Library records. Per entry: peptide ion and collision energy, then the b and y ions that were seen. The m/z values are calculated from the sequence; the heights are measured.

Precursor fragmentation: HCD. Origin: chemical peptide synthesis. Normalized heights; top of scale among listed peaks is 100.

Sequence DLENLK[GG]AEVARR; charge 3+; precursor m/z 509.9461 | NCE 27
    175.119  1 (y1)
    229.118  13 (b2)
    351.206  3 (y6^2)
    358.161  2 (b3)
    472.204  1 (b4)
    472.275  14 (y7^2)
    528.817  11 (y8^2)
    585.288  1 (b5)
    585.839  46 (y9^2)
    650.360  100 (y10^2)
    706.902  1 (y11^2)

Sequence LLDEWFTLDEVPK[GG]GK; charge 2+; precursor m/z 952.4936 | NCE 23
    204.134  8 (y2)
    227.175  4 (b2)
    471.245  14 (b4)
    543.325  100 (y4)
    642.393  12 (y5)
    657.324  21 (b5)
    771.436  10 (y6)
    781.896  5 (y12^2)
    804.393  17 (b6)
    839.410  12 (y13^2)
    886.463  38 (y7)
    895.952  8 (y14^2)
    905.440  14 (b7)
    999.547  22 (y8)
    1018.524  10 (b8)
    1100.595  42 (y9)
    1133.551  10 (b9)
    1247.663  44 (y10)
    1262.594  8 (b10)
    1361.662  24 (b11)
    1433.742  11 (y11)

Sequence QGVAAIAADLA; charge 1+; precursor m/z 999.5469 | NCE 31
    186.087  19 (b2)
    285.156  72 (b3)
    356.193  47 (b4)
    427.230  100 (b5)
    540.314  56 (b6)
    611.351  33 (b7)
    797.415  58 (b9)

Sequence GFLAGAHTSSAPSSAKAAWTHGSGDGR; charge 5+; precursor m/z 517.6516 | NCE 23
    205.097  100 (b2)
    232.140  14 (y2)
    318.181  57 (b3)
    343.154  14 (y7^2)
    389.218  14 (b4)
    528.922  29 (y16^3)
    548.242  36 (y6)
    557.755  14 (y11^2)
    581.612  7 (y18^3)
    610.622  14 (y19^3)
    621.802  14 (y12^2)
    644.305  29 (y20^3)
    689.991  7 (y21^3)

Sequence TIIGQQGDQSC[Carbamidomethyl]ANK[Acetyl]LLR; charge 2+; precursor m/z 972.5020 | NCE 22
    175.119  13 (y1)
    215.139  8 (b2)
    288.203  8 (y2)
    328.223  4 (b3)
    385.245  1 (b4)
    401.287  10 (y3)
    513.303  7 (b5)
    571.393  6 (y4)
    641.362  11 (b6)
    685.436  7 (y5)
    698.383  3 (b7)
    716.354  4 (y12^2)
    756.473  6 (y6)
    780.383  9 (y13^2)
    808.894  60 (y14^2)
    813.410  7 (b8)
    865.436  100 (y15^2)
    916.503  10 (y7)
    921.978  1 (y16^2)
    941.469  7 (b9)
    1003.535  18 (y8)
    1028.501  3 (b10)
    1131.594  11 (y9)
    1188.531  1 (b11)
    1246.621  6 (y10)
    1259.568  4 (b12)
    1303.642  34 (y11)
    1373.611  3 (b13)
    1431.701  18 (y12)
    1543.717  5 (b14)
    1559.760  3 (y13)
    1616.781  8 (y14)
    1656.801  3 (b15)
    1769.885  5 (b16)

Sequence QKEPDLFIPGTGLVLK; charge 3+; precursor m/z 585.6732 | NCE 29
    147.113  4 (y1)
    260.197  2 (y2)
    356.187  1 (b6^2)
    359.265  2 (y3)
    392.750  64 (y8^2)
    429.721  10 (b7^2)
    449.292  3 (y9^2)
    486.263  4 (b8^2)
    529.371  1 (y5)
    598.283  1 (b5)
    630.419  3 (y6)
    687.440  11 (y7)
    711.367  6 (b6)
    784.493  100 (y8)
    858.436  24 (b7)
    897.577  4 (y9)
    971.520  7 (b8)

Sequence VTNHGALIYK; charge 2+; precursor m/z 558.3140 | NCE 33
    147.113  100 (y1)
    201.123  17 (b2)
    310.176  70 (y2)
    347.188  6 (b7^2)
    401.235  26 (y7^2)
    423.260  9 (y3)
    452.225  5 (b4)
    458.256  25 (y8^2)
    508.780  31 (y9^2)
    536.344  5 (y4)
    580.284  32 (b6)
    607.381  4 (y5)
    664.403  38 (y6)
    693.368  63 (b7)
    801.462  20 (y7)
    806.452  35 (b8)
    915.505  18 (y8)
    1016.552  5 (y9)

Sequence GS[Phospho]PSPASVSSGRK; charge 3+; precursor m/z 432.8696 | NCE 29
    147.113  5 (y1)
    224.137  3 (y4^2)
    225.027  5 (b2)
    267.653  23 (y5^2)
    317.188  7 (y6^2)
    360.235  9 (y3)
    360.704  3 (y7^2)
    444.749  20 (y9^2)
    447.267  29 (y4)
    488.265  13 (y10^2)
    534.299  100 (y5)
    536.791  5 (y11^2)
    633.368  11 (y6)
    720.400  13 (y7)
    791.437  5 (y8)
    888.490  5 (y9)